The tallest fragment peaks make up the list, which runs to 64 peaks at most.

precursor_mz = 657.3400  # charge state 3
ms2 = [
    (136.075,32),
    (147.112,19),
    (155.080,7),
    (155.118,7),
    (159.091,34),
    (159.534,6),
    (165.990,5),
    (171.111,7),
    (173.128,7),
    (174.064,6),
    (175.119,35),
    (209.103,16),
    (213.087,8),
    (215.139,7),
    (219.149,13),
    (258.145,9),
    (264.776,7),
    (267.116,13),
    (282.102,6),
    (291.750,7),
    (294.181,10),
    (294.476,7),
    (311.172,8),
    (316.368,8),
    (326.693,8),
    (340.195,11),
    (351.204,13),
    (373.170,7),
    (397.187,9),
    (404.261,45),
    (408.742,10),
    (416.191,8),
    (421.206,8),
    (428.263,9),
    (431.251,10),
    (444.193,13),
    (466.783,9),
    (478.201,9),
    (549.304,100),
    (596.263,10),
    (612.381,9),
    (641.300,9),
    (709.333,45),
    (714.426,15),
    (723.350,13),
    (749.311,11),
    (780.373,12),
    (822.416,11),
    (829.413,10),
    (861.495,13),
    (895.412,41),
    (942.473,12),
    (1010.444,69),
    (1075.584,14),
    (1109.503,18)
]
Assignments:
| m/z | ion |
|---|---|
| 147.112 | y1 +K |
| 294.181 | y2 +F |
| 351.204 | y3 +G |
| 549.304 | y5 +PT |
| 709.333 | y6 +C(+57.02) |
| 895.412 | y7 +W |
| 1010.444 | y8 +D |
| 1109.503 | y9 +V |
| 714.426 | b6 |
| 861.495 | b7 +F |
| 431.251 | b7(2+) |
| 1075.584 | b9 +VD |
| 159.091 | imm W |
Proposed sequence: TKRSIQFVDWC(+57.02)PTGFK
ID confidence: strong, 90%
Could also be: nothing close
Elemental formula: C90H136N24O24S; Calculated monoisotopic mass: 1968.9880 Da; Mass error: +5.2 ppm; Cleavages seen: 9 of 15; Neutral mass: 1968.998 Da

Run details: Source species: Homo sapiens. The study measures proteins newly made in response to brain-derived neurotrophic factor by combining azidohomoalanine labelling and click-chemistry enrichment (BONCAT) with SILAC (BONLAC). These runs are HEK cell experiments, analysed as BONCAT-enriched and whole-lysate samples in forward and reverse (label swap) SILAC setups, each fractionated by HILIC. Experimental condition: material: cultured cells; fraction: HILIC fraction 12. The proteins were cleaved with trypsin. Fragmentation method: HCD.